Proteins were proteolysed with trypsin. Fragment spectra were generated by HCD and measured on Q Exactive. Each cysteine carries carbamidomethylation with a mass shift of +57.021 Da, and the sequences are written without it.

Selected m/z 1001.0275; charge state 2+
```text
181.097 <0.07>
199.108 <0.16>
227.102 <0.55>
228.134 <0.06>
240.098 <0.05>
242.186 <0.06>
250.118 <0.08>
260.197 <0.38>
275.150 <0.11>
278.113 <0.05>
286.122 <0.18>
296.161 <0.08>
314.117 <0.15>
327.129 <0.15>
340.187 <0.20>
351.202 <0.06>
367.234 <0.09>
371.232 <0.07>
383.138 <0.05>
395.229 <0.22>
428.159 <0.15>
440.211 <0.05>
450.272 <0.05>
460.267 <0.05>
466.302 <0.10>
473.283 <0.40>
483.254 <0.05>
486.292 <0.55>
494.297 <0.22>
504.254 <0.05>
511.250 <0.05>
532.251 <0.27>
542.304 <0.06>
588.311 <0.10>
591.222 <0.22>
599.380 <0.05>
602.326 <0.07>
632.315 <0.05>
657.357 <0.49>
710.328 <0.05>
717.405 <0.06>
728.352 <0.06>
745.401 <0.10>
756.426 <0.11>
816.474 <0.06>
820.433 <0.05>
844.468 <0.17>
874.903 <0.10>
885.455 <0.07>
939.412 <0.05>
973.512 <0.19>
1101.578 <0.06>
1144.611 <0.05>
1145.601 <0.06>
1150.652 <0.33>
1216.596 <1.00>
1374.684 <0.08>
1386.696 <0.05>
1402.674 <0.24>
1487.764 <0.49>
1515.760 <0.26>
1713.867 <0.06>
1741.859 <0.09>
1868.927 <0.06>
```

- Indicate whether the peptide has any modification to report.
  No, none to report.

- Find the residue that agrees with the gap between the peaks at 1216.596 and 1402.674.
  The gap comes to 186.078. The residue that fits is tryptophan (W), residue mass 186.079.

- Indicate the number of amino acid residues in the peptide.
  16 residues in total.

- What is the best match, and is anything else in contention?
  1) AFREQIVEQDWLPEIK (confidence 0.99)

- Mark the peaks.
  - 260.197: y2
- 486.292: y4
- 599.380: y5
- 504.254: b4
- 632.315: b5
- 745.401: b6
- 844.468: b7
- 973.512: b8
- 1101.578: b9
- 1216.596: b10
- 1402.674: b11
- 1515.760: b12
- 1741.859: b14
- 242.186: y2-H2O
- 371.232: y3-H2O
- 717.405: a6
- 816.474: a7
- 1374.684: a11
- 1487.764: a12
- 1713.867: a14
- 340.187: internal-LPE

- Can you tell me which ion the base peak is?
  The peak at m/z 1216.596 is b10: the first 10 residues (AFREQIVEQD), charge 1+.

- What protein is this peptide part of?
  Dynein heavy chain (LMXM_13_1650, E9API9), residues 3474 to 3489.